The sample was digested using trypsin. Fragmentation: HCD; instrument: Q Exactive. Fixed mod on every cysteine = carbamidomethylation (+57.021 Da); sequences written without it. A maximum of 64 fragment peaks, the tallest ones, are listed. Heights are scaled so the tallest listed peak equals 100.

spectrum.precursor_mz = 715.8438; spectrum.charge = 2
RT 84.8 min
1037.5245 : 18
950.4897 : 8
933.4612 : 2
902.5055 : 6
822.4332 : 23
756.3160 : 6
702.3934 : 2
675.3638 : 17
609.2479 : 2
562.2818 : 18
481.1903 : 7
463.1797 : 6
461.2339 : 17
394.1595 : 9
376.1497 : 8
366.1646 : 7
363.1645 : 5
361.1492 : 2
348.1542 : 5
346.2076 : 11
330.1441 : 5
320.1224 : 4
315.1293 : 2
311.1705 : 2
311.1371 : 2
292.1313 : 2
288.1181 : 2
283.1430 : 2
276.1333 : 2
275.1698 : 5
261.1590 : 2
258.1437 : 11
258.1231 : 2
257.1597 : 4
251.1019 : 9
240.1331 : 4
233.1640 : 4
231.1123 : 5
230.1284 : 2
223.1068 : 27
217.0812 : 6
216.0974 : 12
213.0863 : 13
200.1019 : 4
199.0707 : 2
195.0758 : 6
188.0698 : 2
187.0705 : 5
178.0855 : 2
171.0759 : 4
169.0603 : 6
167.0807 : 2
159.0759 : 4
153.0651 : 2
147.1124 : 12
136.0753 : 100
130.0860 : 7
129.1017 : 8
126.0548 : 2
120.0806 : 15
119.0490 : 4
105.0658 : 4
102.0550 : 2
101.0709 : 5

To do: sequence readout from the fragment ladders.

Precursor at m/z 715.8438 and 2+, hence neutral mass 1429.673 Da.

Beginning at water plus a proton (19.018), read the y ions from the C-terminus:
y1 147.1124: +128.0946 = K
y2 275.1698: +128.0574 = Q
y3 346.2076: +71.0378 = A
y4 461.2339: +115.0263 = D
y5 562.2818: +101.0479 = T
y6 675.3638: +113.0820 = L/I
y7 822.4332: +147.0694 = F
y8 950.4897: +128.0565 = Q
y9 1037.5245: +87.0348 = S
Gap between the last y ion and the whole peptide (MH+): 393.16 = residues not identified by this step

b ions: N-terminus first, starting mass one proton (1.007):
b? 394.1595: +393.1522 = residues not identified by this step
b? 481.1903: +87.0308 = S
b? 609.2479: +128.0576 = Q
b? 756.3160: +147.0681 = F

Sequence with mass gaps: [gap 393.1522]SQFLTDAQK. L = Leu or Ile.

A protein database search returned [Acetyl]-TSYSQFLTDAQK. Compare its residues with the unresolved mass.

[Acetyl]-TSY weighs 393.154, for the gap of 393.1522.
Total: 1429.673 Da calculated, 1429.673 Da from the precursor.

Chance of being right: 99%
Fragment matches: Q immonium at 101.07, F immonium at 120.08, y1-H2O at 129.10, y1-NH3 at 130.09, Y immonium at 136.08, y1 at 147.11, internal DA-CO at 159.08, internal DA at 187.07, internal TD-H2O at 199.07, internal AQ at 200.10, b2-H2O at 213.09, internal SQ at 216.10, internal TD at 217.08, internal SY-CO at 223.11, internal FL-CO at 233.16, internal SY at 251.10, y2-H2O at 257.16, y2-NH3 at 258.14, internal FL at 261.16, y2 at 275.17, internal QF at 276.13, internal TDA at 288.12, internal DAQ at 315.13, y3 at 346.21, internal SQF at 363.16, a3 at 366.16, b3-H2O at 376.15, b3 at 394.16, y4 at 461.23, b4-H2O at 463.18, b4 at 481.19, y5 at 562.28, b5 at 609.25, y6 at 675.36, b6 at 756.32, y7 at 822.43, y8-NH3 at 933.46, y8 at 950.49, y9 at 1037.52